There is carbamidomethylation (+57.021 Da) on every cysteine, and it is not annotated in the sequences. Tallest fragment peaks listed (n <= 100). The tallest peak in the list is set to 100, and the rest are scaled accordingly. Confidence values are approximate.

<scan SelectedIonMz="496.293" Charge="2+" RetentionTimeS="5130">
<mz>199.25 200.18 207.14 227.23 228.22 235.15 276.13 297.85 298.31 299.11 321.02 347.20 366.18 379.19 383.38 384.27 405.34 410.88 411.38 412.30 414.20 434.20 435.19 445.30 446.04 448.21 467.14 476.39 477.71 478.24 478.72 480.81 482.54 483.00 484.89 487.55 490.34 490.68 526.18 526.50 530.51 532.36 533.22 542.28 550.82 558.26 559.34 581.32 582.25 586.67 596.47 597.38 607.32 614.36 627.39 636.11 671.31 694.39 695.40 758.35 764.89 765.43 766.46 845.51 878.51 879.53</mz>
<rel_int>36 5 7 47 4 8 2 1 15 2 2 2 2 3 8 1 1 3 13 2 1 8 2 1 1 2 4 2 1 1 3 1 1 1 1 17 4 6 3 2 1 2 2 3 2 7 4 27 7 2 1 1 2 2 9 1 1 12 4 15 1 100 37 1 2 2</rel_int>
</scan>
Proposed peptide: LLALFSAEK (confidence 0.99)
Mods: none
Formula: C47H78N10O13
Backbone bonds with an ion: 6 of 8
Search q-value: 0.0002
Identified fragments: 276.13 -> y2, 347.20 -> y3, 434.20 -> y4, 581.32 -> y5, 694.39 -> y6, 765.43 -> y7, 383.38 -> y7^2, 227.23 -> b2, 298.31 -> b3, 411.38 -> b4, 558.26 -> b5, 627.39 -> b6-H2O, 199.25 -> a2, 487.55 -> precursor-H2O^2, 412.30 -> b4 13C, 435.19 -> y4 13C, 582.25 -> y5 13C, 695.40 -> y6 13C, 766.46 -> y7 13C

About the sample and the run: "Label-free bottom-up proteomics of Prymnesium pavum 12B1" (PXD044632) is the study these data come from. Sample origin: Prymnesium parvum. Sample details: strain: 12B1; material: lyophilized cell pellet; extract: tryptic peptides (urea/SDS lysate). The protease used was trypsin. Fragmentation was carried out by CID, with Orbitrap Fusion as the instrument. Fragment masses are of low resolution, good to about 0.5 m/z.